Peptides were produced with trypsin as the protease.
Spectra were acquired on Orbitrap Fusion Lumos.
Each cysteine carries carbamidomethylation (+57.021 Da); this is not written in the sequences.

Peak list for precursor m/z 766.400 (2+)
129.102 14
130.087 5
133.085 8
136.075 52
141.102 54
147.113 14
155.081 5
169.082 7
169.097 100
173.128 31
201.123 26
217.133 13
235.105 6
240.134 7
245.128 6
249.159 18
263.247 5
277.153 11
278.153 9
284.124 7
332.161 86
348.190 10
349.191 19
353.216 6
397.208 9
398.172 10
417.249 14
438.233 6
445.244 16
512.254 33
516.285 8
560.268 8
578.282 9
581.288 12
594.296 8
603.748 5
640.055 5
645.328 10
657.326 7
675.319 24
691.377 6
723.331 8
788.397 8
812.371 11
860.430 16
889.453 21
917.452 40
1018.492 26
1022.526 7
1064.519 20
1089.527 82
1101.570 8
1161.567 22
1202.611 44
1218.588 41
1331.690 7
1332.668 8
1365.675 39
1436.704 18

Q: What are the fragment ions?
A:
m/z 147.113: y(1)
m/z 438.233: y(4)
m/z 860.430: y(8)
m/z 917.452: y(9)
m/z 1064.519: y(10)
m/z 1161.567: y(11)
m/z 581.288: y(11)++
m/z 1218.588: y(12)
m/z 1331.690: y(13)
m/z 201.123: b(2)
m/z 129.102: y(1)-H2O
m/z 130.087: y(1)-NH3
m/z 277.153: y(2)-NH3
m/z 353.216: b(4)-H2O
m/z 173.128: a(2)

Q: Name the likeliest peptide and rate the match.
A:
1. SLIGPFGGFFASGFK | confident, 99%

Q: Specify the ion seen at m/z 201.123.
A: The peak at m/z 201.123 is b(2): the first 2 residues (SL), charge 1+.